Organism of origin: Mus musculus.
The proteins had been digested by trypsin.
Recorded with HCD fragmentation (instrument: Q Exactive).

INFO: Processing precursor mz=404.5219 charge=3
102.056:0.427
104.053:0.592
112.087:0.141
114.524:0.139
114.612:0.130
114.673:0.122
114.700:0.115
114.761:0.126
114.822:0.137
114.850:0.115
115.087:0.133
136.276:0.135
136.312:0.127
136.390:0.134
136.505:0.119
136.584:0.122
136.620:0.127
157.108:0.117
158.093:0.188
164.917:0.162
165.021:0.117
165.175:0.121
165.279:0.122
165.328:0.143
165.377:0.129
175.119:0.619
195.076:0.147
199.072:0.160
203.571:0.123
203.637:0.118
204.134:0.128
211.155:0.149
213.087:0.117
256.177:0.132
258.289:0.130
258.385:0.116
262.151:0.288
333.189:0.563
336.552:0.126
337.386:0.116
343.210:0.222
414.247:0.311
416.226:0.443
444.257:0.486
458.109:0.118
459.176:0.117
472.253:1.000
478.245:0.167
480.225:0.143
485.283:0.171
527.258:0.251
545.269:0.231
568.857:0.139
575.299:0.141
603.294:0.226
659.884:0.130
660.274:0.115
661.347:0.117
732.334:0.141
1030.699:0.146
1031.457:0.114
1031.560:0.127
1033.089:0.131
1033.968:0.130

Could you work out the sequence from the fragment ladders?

The uncharged mass of the precursor at m/z 404.5219 (3+) is 1210.544 Da.

y series, read from the C-terminus, starting from water plus a proton (19.018):
y1 175.119: +156.101 = R
y2 262.151: +87.032 = S
y3 333.189: +71.038 = A
y4 480.225: +147.036 = M(+15.99)
MH+ - last y ion: 731.33 = a gap of unknown composition

b series | from N-terminus | start H+ (1.007):
b2 256.177: +255.170 = tentatively R + V, order unknown
b3 343.210: +87.033 = S
b4 472.253: +129.043 = E
b5 603.294: +131.041 = M
b6 732.334: +129.040 = E

Together the steps give [gap 255.170]SEMEM[+15.9949]ASR, with each open stretch written as its mass.

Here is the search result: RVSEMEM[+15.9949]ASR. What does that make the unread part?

255.170 Da is RV, whose residues add up to 255.170.
Calculated mass 1210.543 Da; observed 1210.544 Da.

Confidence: 99%
Peak assignments:
  102.056 E immonium
  104.053 M immonium
  112.087 R-NH3 immonium
  157.108 y1-H2O
  158.093 y1-NH3
  175.119 y1
  256.177 b2
  262.151 y2
  333.189 y3
  343.210 b3
  416.226 y4-CH4SO
  444.257 a4
  472.253 b4
  480.225 y4
  545.269 y5-CH4SO
  575.299 a5
  603.294 b5
  732.334 b6